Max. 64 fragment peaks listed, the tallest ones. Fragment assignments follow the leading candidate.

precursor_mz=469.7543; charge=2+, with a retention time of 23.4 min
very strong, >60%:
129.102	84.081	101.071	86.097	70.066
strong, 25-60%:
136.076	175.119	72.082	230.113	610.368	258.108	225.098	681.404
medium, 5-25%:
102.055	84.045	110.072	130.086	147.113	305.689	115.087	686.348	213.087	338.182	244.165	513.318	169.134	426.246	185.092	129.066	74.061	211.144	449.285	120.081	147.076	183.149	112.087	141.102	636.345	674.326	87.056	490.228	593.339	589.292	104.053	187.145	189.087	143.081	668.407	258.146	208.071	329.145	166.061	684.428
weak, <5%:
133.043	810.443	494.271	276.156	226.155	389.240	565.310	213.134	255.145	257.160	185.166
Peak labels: 175.119 (y1 +R), 513.318 (y4 +PLQ), 257.160 (y4^2), 610.368 (y5 +P), 305.689 (y5^2), 681.404 (y6 +A), 810.443 (y7 +E), 129.066 (b1 +[Carbamidomethyl]-A), 258.108 (b2 +E), 329.145 (b3 +A), 636.345 (b6 +PPL), 593.339 (y5-17), 101.071 (a1), 230.113 (a2), 183.149 (int PL-28), 211.144 (int PL), 70.066 (P immonium), 84.045 (E-18 immonium), 86.097 (L/I immonium), 102.055 (E immonium), 112.087 (R-17 immonium)
Leading candidate: [Carbamidomethyl]-AEAPPLQR - 85%
PTMs: carbamidomethylation on the N-terminus | Theoretical neutral mass: 937.4981 Da | Error: -4.3 ppm | Explained intensity: 46% | Bonds covered: 6 of 7 | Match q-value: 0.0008 | From protein: Interferon-inducible double-stranded RNA-dependent protein kinase activator A (Prkra, Q9WTX2) | Location: 8-15 | Organism: Mus musculus | Precursor neutral mass: 937.494 Da | Residues the ladder does not order: P5-L6

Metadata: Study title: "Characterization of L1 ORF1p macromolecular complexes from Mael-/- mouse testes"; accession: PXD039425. Source organism: Mus musculus. Sample conditions: strain: C57BL/6; material: testis extract; genotype: Mael knockout; time: 3 months of age; treatment: anti-ORF1p immunoprecipitation; rnase treatment: RNase A, T1 and I. The protease here was trypsin. Instrument: Q Exactive, HCD.